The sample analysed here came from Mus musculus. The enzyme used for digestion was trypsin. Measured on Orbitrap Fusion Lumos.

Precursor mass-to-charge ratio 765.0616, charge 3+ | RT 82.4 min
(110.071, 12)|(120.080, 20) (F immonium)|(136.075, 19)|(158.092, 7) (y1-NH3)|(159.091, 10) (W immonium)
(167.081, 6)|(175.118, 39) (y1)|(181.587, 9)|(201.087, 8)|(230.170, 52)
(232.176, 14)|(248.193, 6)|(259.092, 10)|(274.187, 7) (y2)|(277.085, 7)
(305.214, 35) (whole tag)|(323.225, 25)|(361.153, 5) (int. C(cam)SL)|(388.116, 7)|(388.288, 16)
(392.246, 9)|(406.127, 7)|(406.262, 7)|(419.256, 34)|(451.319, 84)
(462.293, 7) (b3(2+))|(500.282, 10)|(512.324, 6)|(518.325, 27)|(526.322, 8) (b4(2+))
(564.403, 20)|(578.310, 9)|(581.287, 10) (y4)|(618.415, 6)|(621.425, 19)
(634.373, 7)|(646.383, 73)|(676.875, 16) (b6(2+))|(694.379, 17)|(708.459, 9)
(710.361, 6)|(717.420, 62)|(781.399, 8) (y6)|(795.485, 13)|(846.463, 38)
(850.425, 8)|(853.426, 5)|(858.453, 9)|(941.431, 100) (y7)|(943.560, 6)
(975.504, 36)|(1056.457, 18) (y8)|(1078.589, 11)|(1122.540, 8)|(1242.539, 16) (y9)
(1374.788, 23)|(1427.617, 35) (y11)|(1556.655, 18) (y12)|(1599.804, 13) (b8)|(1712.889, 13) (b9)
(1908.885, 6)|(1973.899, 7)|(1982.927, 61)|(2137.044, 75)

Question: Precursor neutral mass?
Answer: Multiplying (m/z − 1.00728) by 3 gives a neutral mass of 2292.163 Da.

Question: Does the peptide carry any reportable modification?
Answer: Yes. Modification(s): a TMTpro tag on the N-terminus, a TMTpro tag on K1, carbamidomethylation on C7 and carbamidomethylation on C10.

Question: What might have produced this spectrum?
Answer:
- (tmtpro)-K(tmtpro)EGQWDC(cam)SLC(cam)FVR | 99%

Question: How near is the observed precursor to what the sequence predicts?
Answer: The theoretical m/z is 765.0620, which gives an error of -0.5 ppm.

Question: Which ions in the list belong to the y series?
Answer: y1, y2, y4, y6, y7, y8, y9, y11 and y12.

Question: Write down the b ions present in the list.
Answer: b3, b4, b6, b8 and b9.

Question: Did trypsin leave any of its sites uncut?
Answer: The number of missed sites is 1: after K1.